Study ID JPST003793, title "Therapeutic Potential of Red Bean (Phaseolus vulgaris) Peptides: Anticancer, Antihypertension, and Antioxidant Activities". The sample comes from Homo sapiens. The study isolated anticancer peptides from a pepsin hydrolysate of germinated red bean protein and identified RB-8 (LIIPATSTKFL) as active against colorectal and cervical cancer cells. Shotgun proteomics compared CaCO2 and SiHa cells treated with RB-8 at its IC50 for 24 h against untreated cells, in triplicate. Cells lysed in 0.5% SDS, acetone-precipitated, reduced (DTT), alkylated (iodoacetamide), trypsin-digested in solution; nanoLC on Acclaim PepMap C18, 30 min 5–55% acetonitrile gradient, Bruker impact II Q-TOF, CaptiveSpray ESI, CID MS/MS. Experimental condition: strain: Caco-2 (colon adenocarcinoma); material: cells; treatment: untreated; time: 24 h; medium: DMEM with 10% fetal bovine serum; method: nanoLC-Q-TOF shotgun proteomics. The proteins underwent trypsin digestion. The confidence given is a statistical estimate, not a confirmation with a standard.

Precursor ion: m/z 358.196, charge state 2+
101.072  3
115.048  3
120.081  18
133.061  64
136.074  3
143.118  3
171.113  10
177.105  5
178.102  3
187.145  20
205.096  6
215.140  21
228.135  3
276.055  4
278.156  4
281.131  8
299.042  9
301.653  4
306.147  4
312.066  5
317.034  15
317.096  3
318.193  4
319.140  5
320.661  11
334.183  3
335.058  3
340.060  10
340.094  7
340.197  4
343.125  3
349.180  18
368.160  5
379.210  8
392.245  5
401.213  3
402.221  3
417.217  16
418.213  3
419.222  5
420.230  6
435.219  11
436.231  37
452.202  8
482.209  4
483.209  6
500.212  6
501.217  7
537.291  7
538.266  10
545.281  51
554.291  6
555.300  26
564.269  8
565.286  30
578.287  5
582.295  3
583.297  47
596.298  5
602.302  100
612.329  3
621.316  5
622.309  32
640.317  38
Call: IGGAQNR (75%)
Fragment matches:
101.072  3 imm Q
115.048  3 unknown
120.081  18 unknown
133.061  64 unknown
136.074  3 unknown
143.118  3 a_2+
171.113  10 b_2+
177.105  5 unknown
178.102  3 unknown
187.145  20 unknown
205.096  6 unknown
215.140  21 unknown
228.135  3 b_3+
276.055  4 unknown
278.156  4 unknown
281.131  8 unknown
299.042  9 unknown
301.653  4 y_6++
306.147  4 unknown
312.066  5 unknown
317.034  15 unknown
317.096  3 unknown
318.193  4 unknown
319.140  5 unknown
320.661  11 unknown
334.183  3 unknown
335.058  3 unknown
340.060  10 unknown
340.094  7 unknown
340.197  4 unknown
343.125  3 unknown
349.180  18 unknown
368.160  5 unknown
379.210  8 unknown
392.245  5 unknown
401.213  3 unknown
402.221  3 unknown
417.217  16 y_3+
418.213  3 unknown
419.222  5 unknown
420.230  6 unknown
435.219  11 unknown
436.231  37 unknown
452.202  8 unknown
482.209  4 unknown
483.209  6 unknown
500.212  6 unknown
501.217  7 unknown
537.291  7 unknown
538.266  10 unknown
545.281  51 y_5+
554.291  6 unknown
555.300  26 unknown
564.269  8 unknown
565.286  30 unknown
578.287  5 unknown
582.295  3 unknown
583.297  47 unknown
596.298  5 unknown
602.302  100 y_6+
612.329  3 unknown
621.316  5 unknown
622.309  32 unknown
640.317  38 unknown